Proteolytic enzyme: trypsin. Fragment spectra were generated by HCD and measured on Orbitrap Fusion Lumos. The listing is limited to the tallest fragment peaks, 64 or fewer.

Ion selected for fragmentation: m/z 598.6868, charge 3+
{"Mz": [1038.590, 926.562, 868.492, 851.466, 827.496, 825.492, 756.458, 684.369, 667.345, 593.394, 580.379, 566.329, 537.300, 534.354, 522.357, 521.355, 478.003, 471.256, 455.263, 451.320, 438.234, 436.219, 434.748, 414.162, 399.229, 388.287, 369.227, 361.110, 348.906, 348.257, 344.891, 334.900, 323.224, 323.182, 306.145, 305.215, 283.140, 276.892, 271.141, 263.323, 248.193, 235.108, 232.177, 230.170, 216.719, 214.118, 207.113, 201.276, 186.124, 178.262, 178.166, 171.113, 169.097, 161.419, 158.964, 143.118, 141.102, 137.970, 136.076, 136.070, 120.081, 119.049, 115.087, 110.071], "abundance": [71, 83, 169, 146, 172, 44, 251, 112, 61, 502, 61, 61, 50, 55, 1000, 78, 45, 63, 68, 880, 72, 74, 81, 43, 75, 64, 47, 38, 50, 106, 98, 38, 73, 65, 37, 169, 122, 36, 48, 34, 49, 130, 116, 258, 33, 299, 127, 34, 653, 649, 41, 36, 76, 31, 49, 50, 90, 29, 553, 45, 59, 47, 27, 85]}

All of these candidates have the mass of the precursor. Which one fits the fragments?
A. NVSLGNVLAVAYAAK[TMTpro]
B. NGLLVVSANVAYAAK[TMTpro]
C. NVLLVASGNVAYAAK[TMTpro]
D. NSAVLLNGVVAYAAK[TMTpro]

A fits best.

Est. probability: 99%
What each peak is:
m/z 136.08: Imm-Y
m/z 143.12: int LG-CO
m/z 171.11: int LG
m/z 186.12: a2
m/z 207.11: int AY-CO
m/z 214.12: b2
m/z 235.11: int AY
m/z 271.14: int GNV
m/z 283.14: b3-H2O
m/z 305.22: cleaved tag
m/z 306.15: int AYA
m/z 451.32: y1
m/z 471.26: b5
m/z 522.36: y2
m/z 593.39: y3
m/z 667.35: b7-NH3
m/z 684.37: b7
m/z 756.46: y4
m/z 827.50: y5
m/z 851.47: b9-NH3
m/z 868.49: b9
m/z 926.56: y6
m/z 1038.59: b11